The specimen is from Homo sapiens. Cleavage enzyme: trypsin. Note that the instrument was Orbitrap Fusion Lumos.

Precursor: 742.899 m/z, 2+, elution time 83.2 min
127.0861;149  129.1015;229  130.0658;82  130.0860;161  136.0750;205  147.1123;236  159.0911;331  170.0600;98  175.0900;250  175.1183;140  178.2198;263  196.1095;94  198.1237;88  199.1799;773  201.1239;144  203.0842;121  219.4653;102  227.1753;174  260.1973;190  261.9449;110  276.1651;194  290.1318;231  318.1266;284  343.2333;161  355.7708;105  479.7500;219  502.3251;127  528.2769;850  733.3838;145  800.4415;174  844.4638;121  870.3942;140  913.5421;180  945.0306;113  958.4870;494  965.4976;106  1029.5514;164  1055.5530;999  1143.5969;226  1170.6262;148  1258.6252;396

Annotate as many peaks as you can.
129.1015 y1-H2O
130.0860 y1-NH3
147.1123 y1
199.1799 a2
227.1753 b2
260.1973 y2
502.3251 y4
870.3942 b9
1029.5514 y9
1143.5969 y11
1258.6252 y12

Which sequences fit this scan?
ILDGGGQNDILEIK (99%)